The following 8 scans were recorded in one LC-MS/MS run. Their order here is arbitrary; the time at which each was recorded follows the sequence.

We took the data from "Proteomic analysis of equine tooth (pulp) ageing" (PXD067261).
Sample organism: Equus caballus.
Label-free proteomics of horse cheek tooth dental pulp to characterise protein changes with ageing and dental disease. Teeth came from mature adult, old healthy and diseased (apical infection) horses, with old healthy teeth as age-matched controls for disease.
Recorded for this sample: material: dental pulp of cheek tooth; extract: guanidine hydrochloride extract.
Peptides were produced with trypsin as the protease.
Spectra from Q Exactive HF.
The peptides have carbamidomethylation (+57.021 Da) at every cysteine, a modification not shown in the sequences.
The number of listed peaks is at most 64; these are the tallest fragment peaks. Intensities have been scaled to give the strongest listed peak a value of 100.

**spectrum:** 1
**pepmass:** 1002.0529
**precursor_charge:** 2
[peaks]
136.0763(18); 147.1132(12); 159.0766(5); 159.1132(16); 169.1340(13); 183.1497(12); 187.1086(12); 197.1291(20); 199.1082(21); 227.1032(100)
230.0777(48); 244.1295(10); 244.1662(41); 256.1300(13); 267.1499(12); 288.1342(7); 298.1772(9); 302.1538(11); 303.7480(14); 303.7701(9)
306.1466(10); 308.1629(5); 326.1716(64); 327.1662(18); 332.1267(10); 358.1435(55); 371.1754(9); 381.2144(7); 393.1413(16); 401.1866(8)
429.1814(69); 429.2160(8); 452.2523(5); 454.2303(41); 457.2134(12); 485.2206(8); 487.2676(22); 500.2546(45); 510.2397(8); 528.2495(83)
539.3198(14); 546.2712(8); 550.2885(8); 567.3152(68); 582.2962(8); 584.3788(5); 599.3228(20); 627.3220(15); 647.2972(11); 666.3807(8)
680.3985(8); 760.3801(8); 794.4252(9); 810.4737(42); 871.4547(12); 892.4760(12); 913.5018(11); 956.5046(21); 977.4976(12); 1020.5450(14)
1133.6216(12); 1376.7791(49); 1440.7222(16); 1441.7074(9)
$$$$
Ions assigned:
ion	m/z
y1 +K	147.1132
y2 +P	244.1662
y5 +VQL	584.3788
y7 +PE	810.4737
y12	1376.7791
b2 +VP	197.1291
b3 +E	326.1716
b4 +M	457.2134
b5 +A	528.2495
b6 +V	627.3220
b3-H2O	308.1629
b5-H2O	510.2397
a2	169.1340
a3	298.1772
a4	429.2160
a5	500.2546
a6	599.3228
int MAV	302.1538
int EMA	332.1267
int PEM	358.1435
int PEMA	429.1814
int PEVQ	454.2303
int PEVQL	567.3152
Match: VPEMAVPEVQLPEVQLPK - high, 99%
tR = 68.2 min

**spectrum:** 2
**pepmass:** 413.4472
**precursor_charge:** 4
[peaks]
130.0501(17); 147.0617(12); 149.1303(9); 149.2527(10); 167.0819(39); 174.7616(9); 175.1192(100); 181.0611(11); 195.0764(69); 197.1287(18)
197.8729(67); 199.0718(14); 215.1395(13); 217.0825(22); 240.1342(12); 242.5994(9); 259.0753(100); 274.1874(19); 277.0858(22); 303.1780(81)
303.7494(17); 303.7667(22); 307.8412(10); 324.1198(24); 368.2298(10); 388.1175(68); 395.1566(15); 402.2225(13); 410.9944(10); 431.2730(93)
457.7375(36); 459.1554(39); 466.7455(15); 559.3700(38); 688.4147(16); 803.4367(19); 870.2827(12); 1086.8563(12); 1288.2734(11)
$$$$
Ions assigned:
ion	m/z
y1 +R	175.1192
y2 +Q	303.1780
y3 +K	431.2730
y4 +K	559.3700
y5 +E	688.4147
y6 +D	803.4367
y6 2+	402.2225
y7 2+ +E	466.7455
b2 +EM[Oxidation]	277.0858
y7-H2O 2+	457.7375
b2-H2O	259.0753
b3-H2O	388.1175
b4-H2O	459.1554
Match: EM[Oxidation]EAELEDEKKQR - high, 99%
tR = 19.8 min

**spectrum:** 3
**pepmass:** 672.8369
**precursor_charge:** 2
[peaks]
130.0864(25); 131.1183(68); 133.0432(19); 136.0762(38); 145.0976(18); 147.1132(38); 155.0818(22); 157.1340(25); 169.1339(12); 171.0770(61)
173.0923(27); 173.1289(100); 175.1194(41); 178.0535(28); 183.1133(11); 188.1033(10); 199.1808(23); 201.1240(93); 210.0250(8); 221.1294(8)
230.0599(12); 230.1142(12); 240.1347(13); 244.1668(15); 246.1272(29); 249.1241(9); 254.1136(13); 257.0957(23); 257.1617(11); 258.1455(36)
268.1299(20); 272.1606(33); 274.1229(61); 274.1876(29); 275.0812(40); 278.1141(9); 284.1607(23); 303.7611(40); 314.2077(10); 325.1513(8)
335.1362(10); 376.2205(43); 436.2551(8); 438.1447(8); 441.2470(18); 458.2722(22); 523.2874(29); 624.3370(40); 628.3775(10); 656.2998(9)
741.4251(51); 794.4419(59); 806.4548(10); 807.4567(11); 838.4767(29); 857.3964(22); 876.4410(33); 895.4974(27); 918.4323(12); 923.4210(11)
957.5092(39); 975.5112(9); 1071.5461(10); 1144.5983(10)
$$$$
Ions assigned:
ion	m/z
y1 +K	147.1132
y3 +TQ	376.2205
y4 +F	523.2874
y5 +T	624.3370
y7 +GL	794.4419
y8 +Y	957.5092
y9 +N	1071.5461
b2 +IC	274.1229
y1-NH3	130.0864
y2-H2O	257.1617
y2-NH3	258.1455
a2	246.1272
int GLT	272.1606
int NYG	335.1362
int CNY	438.1447
imm. C(cam)	133.0432
imm. Y	136.0762
Match: ICNYGLTFTQK - high, 99%
tR = 45.8 min

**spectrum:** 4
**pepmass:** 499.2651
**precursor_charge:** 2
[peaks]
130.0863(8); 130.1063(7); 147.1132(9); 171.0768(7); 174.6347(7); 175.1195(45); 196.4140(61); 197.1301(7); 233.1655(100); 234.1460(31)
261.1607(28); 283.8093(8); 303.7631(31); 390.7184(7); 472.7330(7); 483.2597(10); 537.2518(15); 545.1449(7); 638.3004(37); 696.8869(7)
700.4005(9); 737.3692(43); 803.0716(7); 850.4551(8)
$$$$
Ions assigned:
ion	m/z
y1 +K	147.1132
y2 +S	234.1460
y5 +SSE	537.2518
y6 +T	638.3004
y7 +V	737.3692
y8 +L	850.4551
b2 +FL	261.1607
y1-NH3	130.0863
a2	233.1655
Match: FLVTSSESK - high, 99%
tR = 29.6 min

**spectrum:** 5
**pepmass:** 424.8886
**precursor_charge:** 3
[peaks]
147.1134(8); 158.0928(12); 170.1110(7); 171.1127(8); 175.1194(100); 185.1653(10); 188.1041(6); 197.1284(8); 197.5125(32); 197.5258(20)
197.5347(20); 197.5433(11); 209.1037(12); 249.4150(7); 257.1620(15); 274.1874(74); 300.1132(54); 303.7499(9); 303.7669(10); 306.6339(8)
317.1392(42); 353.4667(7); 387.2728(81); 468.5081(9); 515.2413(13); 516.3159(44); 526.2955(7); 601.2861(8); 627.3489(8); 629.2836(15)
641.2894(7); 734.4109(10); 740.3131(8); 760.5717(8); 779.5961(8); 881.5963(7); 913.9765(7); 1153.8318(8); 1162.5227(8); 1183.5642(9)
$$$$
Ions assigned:
ion	m/z
y1 +R	175.1194
y2 +V	274.1874
y3 +I	387.2728
y4 +E	516.3159
b2 +CR	317.1392
b4 +PT	515.2413
b5 +N	629.2836
y1-NH3	158.0928
y2-NH3	257.1620
y5-NH3	627.3489
b2-NH3	300.1132
b5-NH3 2+	306.6339
b6-NH3	740.3131
a5	601.2861
Match: CRPTNQEIVR - high, 99%
tR = 21.7 min

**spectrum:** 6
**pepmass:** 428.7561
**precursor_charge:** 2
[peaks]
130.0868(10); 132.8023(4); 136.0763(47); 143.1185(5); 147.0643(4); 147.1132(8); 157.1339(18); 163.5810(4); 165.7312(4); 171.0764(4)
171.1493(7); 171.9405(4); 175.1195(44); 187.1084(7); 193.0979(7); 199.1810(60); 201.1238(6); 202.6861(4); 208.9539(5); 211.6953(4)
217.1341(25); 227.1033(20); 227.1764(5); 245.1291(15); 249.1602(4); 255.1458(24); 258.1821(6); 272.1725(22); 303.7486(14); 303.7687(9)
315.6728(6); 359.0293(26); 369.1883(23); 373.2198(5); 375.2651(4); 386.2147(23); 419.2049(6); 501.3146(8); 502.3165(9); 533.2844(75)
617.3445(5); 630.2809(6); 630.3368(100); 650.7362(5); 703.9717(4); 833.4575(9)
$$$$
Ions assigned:
ion	m/z
y1 +R	175.1195
y2 +P	272.1725
y3 +N	386.2147
y4 +F	533.2844
y5 +P	630.3368
y5 2+	315.6728
b2 +LL	227.1764
y2-NH3	255.1458
y3-NH3	369.1883
a2	199.1810
int PF-CO	217.1341
int PF	245.1291
Match: LLPFNPR - high, 99%
tR = 43.0 min

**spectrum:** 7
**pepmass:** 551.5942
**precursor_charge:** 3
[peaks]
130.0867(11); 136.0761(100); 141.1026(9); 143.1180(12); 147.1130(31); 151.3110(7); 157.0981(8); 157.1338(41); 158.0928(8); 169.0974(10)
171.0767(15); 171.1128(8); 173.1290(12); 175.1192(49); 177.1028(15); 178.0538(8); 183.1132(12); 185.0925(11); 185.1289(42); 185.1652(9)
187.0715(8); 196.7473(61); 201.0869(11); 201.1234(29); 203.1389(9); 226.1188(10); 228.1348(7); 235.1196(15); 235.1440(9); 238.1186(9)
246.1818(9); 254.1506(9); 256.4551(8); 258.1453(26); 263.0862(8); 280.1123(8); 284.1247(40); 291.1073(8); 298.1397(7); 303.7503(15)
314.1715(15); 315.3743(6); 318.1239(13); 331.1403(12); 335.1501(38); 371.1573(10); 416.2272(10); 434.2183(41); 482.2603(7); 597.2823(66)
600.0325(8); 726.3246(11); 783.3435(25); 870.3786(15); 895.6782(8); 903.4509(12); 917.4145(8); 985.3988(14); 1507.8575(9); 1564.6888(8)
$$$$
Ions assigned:
ion	m/z
y1 +R	175.1192
y2 +C	335.1501
y3 +V	434.2183
y4 +Y	597.2823
y5 +E	726.3246
y6 +G	783.3435
y7 +S	870.3786
y8 +D	985.3988
b2 +LA	185.1289
b3 +E	314.1715
y1-NH3	158.0928
y2-NH3	318.1239
b5-H2O	482.2603
a2	157.1338
int PA-CO	141.1026
int SP-CO	157.0981
int PA	169.0974
int SP	185.0925
int AD	187.0715
int AE	201.0869
int PAD	284.1247
int SPAD	371.1573
imm. Y	136.0761
Match: LAEVSPADSGEYVCR - high, 99%
tR = 40.2 min

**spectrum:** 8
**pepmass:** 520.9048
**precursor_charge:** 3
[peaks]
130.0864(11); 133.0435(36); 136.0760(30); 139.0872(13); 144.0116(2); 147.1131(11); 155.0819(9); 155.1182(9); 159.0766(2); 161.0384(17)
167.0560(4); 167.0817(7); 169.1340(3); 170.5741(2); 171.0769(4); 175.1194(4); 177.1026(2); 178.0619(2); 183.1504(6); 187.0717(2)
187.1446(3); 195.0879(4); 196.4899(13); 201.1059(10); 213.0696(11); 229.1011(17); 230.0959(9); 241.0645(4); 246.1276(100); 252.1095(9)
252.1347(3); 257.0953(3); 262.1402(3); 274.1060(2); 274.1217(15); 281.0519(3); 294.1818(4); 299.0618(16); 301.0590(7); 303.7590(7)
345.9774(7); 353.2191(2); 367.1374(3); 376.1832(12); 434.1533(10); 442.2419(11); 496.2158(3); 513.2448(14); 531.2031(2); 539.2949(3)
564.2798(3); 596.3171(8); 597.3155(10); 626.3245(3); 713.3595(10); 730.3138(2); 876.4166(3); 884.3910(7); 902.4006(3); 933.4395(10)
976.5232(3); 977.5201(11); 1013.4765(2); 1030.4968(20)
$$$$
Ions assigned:
ion	m/z
y1 +K	147.1131
y2 +D	262.1402
y3 +N	376.1832
y4 +H	513.2448
y5 +L	626.3245
y6 +S	713.3595
y7 +Y	876.4166
y8 +G	933.4395
y9 +P	1030.4968
y10 2+ +P	564.2798
b2 +CI	274.1217
b3 +C	434.1533
b4 +P	531.2031
y1-NH3	130.0864
y4-NH3	496.2158
y9-NH3	1013.4765
a1	133.0435
a2	246.1276
int PG	155.0819
int HN	252.1095
int PPG	252.1347
int HND	367.1374
imm. Y	136.0760
Match: CICPPGYSLHNDK - high, 99%
tR = 33.3 min